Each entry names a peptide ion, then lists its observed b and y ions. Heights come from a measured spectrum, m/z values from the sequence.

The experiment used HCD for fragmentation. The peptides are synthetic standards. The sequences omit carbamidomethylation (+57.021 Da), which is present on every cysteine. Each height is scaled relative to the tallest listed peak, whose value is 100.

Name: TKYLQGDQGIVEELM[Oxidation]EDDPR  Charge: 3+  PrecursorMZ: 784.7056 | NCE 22
	230.150,6 <b2>
	272.172,100 <y2>
	387.199,6 <y3>
	552.788,6 <b10(2+)>
	602.322,6 <b11(2+)>
	624.774,12 <y10(2+)>
	631.268,19 <y5>
	634.356,12 <b5>
	666.843,12 <b12(2+)>
	731.365,25 <b13(2+)>
	778.304,44 <y6>
	787.907,6 <b14(2+)>
	806.404,6 <b7>
	861.424,6 <b15(2+)>
	891.388,25 <y7>
	983.459,6 <b17(2+)>
	991.484,12 <b9>
	1020.430,25 <y8>
	1040.973,25 <b18(2+)>
	1104.568,31 <b10>
	1149.473,25 <y9>
	1203.637,12 <b11>
	1248.541,19 <y10>
	1332.679,12 <b12>
	1461.722,6 <b13>

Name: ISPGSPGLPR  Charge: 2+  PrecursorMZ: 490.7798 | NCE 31
	175.119,1 <y1>
	201.123,11 <b2>
	270.169,11 <y5(2+)>
	272.172,6 <y2>
	313.685,6 <y6(2+)>
	385.256,2 <y3>
	390.722,100 <y8(2+)>
	434.238,9 <y9(2+)>
	442.277,7 <y4>
	539.330,59 <y5>
	626.362,18 <y6>
	683.383,41 <y7>
	780.436,48 <y8>
	867.468,6 <y9>

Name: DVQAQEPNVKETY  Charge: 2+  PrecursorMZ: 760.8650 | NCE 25
	182.081,19 <y1>
	215.103,31 <b2>
	283.129,33 <y2>
	343.161,74 <b3>
	412.171,5 <y3>
	414.198,48 <b4>
	425.719,1 <y7(2+)>
	540.266,52 <y4>
	542.257,21 <b5>
	554.269,6 <y9(2+)>
	555.283,3 <b10(2+)>
	589.788,2 <y10(2+)>
	619.804,13 <b11(2+)>
	639.335,9 <y5>
	653.817,30 <y11(2+)>
	670.328,26 <b12(2+)>
	671.299,52 <b6>
	703.352,3 <y12(2+)>
	753.378,4 <y6>
	768.352,2 <b7>
	850.430,100 <y7>
	882.395,3 <b8>
	979.473,32 <y8>
	981.464,25 <b9>
	1107.532,20 <y9>
	1109.559,2 <b10>
	1178.569,32 <y10>
	1238.601,14 <b11>
	1306.627,4 <y11>
	1339.649,3 <b12>

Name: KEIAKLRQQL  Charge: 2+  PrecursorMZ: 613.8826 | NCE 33
	258.145,12 <b2>
	260.160,2 <y2>
	371.229,16 <b3>
	393.253,6 <y6(2+)>
	428.772,7 <y7(2+)>
	442.266,10 <b4>
	485.314,22 <y8(2+)>
	544.320,19 <y4>
	548.335,18 <b9(2+)>
	549.835,18 <y9(2+)>
	570.361,7 <b5>
	657.404,44 <y5>
	683.445,5 <b6>
	785.499,51 <y6>
	856.536,100 <y7>
	969.620,79 <y8>
	1098.663,48 <y9>